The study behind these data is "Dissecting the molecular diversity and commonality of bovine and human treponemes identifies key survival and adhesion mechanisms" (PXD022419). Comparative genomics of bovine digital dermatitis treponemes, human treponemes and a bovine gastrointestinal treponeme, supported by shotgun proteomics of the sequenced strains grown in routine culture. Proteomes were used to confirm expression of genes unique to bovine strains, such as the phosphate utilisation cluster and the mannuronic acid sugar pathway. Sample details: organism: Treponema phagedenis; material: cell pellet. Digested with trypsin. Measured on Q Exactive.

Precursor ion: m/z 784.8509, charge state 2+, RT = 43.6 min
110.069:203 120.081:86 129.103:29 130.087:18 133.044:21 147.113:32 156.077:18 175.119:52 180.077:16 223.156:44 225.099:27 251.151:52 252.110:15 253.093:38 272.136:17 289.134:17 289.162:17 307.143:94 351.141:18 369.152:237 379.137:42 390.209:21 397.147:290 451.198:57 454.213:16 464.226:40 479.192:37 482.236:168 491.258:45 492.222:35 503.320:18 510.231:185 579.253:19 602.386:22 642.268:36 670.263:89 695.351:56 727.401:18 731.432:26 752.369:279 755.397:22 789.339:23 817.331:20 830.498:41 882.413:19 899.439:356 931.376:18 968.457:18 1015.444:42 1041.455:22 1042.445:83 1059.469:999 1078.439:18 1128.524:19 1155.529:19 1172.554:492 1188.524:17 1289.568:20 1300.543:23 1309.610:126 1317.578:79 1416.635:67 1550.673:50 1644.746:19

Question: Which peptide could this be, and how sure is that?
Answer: SGDHLC[+57.0215]FGGFTTNR
Reliability: 99%

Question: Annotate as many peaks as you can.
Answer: [(110.069, "imm. H"), (120.081, "imm. F"), (133.044, "imm. C(cam)"), (175.119, "y1"), (223.156, "int HL-CO"), (225.099, "int DH-CO"), (251.151, "int HL"), (253.093, "int DH"), (272.136, "y2-NH3"), (289.162, "y2"), (369.152, "a4"), (379.137, "b4-H2O"), (390.209, "y3"), (397.147, "b4"), (482.236, "a5"), (491.258, "y4"), (492.222, "b5-H2O"), (510.231, "b5"), (642.268, "a6"), (670.263, "b6"), (695.351, "y6"), (752.369, "y7"), (789.339, "a7"), (817.331, "b7"), (882.413, "y8-NH3"), (899.439, "y8"), (931.376, "b9"), (1041.455, "y9-H2O"), (1042.445, "y9-NH3"), (1059.469, "y9"), (1078.439, "b10"), (1155.529, "y10-NH3"), (1172.554, "y10"), (1309.610, "y11")]

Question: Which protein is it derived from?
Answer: CoA transferase subunit A (FUT82_03415, A0AAE6M768, Treponema phagedenis), residues 17 to 30 (shared; other genes: 1).

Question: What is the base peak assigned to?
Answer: Peak m/z 1059.469 -> y9: the last 9 residues (CFGGFTTNR), charge 1+.